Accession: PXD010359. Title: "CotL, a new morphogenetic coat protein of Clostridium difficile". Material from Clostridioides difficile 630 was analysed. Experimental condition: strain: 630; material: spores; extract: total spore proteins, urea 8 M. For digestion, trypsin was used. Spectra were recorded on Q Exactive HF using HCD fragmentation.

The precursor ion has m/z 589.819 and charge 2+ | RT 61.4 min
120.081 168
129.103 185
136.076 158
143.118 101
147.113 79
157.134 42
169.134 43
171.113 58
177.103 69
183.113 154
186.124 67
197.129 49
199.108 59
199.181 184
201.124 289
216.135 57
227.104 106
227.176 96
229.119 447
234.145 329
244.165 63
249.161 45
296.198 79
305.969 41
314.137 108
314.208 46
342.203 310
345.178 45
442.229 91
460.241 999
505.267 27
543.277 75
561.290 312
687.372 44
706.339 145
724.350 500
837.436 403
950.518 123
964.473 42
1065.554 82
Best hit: LDILYTPESK
Confidence in the match: 99%
Competing matches: none close
Modifications: none | Molecular formula: C54H87N11O18 | Calculated mass: 1177.6231 Da | Matched intensity: 84% | Backbone bonds with an ion: 8 of 9 | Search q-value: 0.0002 | Protein match: Sirohydrochlorin cobaltochelatase (cbiK, Q180S2) | Position in protein: 285-294 | Organism: Clostridioides difficile | Residues whose order the peaks leave open: P7-E8
Fragment annotation: 460.241 [y4]; 724.350 [y6]; 229.119 [b2]; 837.436 [y7]; 234.145 [y2]; 561.290 [y5]; 342.203 [b3]; 201.124 [a2]; 129.103 [y1-H2O]; 199.181 [int. IL-CO]; 136.076 [imm(Y)]; 706.339 [y6-H2O]; 950.518 [y8]; 314.137 [int. PES]; 227.104 [int. PE]; 227.176 [int. IL]; 442.229 [y4-H2O]; 1065.554 [y9]; 147.113 [y1]; 543.277 [y5-H2O]; 199.108 [int. TP]; 171.113 [int. TP-CO]; 216.135 [y2-H2O]; 314.208 [a3]; 345.178 [y3-H2O]; 505.267 [int. DILY]